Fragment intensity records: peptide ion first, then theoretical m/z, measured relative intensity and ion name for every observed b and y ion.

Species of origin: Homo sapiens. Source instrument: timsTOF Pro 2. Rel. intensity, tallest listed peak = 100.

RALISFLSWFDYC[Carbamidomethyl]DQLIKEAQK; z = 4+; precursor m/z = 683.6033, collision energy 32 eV
454.314 43 b4
479.290 43 y8(2+)
537.808 58 b9(2+)
541.346 51 b5
603.346 36 y5
616.819 49 y10(2+)
688.414 93 b6
698.350 31 y11(2+)
716.430 27 y6
755.864 100 y12(2+)
801.498 40 b7
829.398 51 y13(2+)
830.403 28 b13(2+)
888.530 48 b8
922.438 33 y14(2+)
965.954 40 y15(2+)
1022.496 21 y16(2+)
1074.609 22 b9

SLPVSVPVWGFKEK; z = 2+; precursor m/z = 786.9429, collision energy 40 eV
298.176 65 b3
404.250 51 y3
583.345 27 b6
608.340 63 y5
794.420 51 y6
893.488 43 y7
990.541 100 y8
1089.609 31 y9
1176.641 37 y10
1275.710 8 y11
1372.762 16 y12

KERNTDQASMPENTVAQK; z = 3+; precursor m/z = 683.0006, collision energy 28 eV
372.685 54 b6(2+)
443.735 63 y8(2+)
472.233 87 b8(2+)
509.255 100 y9(2+)
515.749 69 b9(2+)
581.269 72 b10(2+)
629.796 38 b11(2+)
744.363 31 b6
789.410 70 y7
886.463 53 y8
950.945 53 b17(2+)
1017.503 24 y9
1030.491 36 b9
1104.535 38 y10
1161.532 33 b10

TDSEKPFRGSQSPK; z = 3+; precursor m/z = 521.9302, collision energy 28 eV
244.166 38 y2
331.198 47 y3
453.743 46 y8(2+)
502.270 54 y9(2+)
509.751 17 b9(2+)
553.267 49 b10(2+)
561.251 50 b5
566.317 33 y10(2+)
603.310 30 y6
617.297 52 b11(2+)
630.838 41 y11(2+)
660.813 100 b12(2+)
674.354 99 y12(2+)
709.339 54 b13(2+)
731.868 91 y13(2+)
805.373 85 b7
1003.532 30 y9
1018.495 20 b9
1105.527 41 b10

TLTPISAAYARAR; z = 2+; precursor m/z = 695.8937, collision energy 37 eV
636.358 79 y5
707.395 100 y6
778.432 87 y7
865.464 51 y8
978.548 69 y9
1075.601 47 y10
1176.648 62 y11

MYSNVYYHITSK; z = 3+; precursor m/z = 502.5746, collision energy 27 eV
293.171 81 y5(2+)
335.193 52 y3
382.143 87 b3
448.277 64 y4
456.235 95 y7(2+)
505.769 73 y8(2+)
562.790 70 y9(2+)
585.336 100 y5
595.254 64 b5
606.306 68 y10(2+)
687.838 42 y11(2+)
748.399 59 y6
911.462 67 y7
1010.531 16 y8
1124.573 24 y9
1211.605 34 y10

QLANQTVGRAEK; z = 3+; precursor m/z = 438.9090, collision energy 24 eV
276.155 57 y2
330.195 67 y6(2+)
347.193 55 y3
380.719 69 y7(2+)
444.749 83 y8(2+)
501.770 79 y9(2+)
537.289 84 y10(2+)
555.289 69 b5
560.315 60 y5
593.831 100 y11(2+)
656.336 18 b6
659.383 63 y6
760.431 97 y7
888.490 42 y8

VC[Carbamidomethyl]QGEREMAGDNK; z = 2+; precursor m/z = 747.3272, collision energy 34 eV
504.241 50 y5
635.282 72 y6
730.330 76 b6
990.413 83 b8
1061.450 80 b9
1233.499 92 b11
1234.548 100 y11

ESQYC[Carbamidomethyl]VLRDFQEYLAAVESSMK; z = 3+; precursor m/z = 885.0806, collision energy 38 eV
680.328 32 y6
713.825 71 b11(2+)
751.365 52 y7
778.346 31 b12(2+)
822.403 20 y8
880.387 27 b7
887.427 100 y15(2+)
935.487 46 y9
993.504 53 y17(2+)
1098.550 57 y10
1101.512 41 b18(2+)
1155.051 27 y19(2+)
1227.593 43 y11

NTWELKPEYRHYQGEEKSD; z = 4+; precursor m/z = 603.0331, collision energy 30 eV
349.172 49 y3
607.257 56 y5
659.333 46 b10(2+)
664.278 30 y6
706.315 57 y11(2+)
792.337 35 y7
819.363 100 y13(2+)
1540.666 5 y12

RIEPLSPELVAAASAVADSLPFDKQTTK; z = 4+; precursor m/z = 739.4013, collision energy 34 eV
399.235 49 b3
461.753 71 b8(2+)
496.288 48 b4
518.295 70 b9(2+)
567.830 45 b10(2+)
603.348 9 b11(2+)
609.372 69 b5
696.404 89 b6
760.901 95 y14(2+)
804.417 75 y15(2+)
839.936 85 y16(2+)
875.455 88 y17(2+)
910.973 74 y18(2+)
922.499 100 b8
960.507 65 y19(2+)
964.510 51 y8
1017.049 58 y20(2+)
1035.583 67 b9
1044.570 59 b21(2+)
1134.652 29 b10
1164.626 29 y10
1350.690 61 y12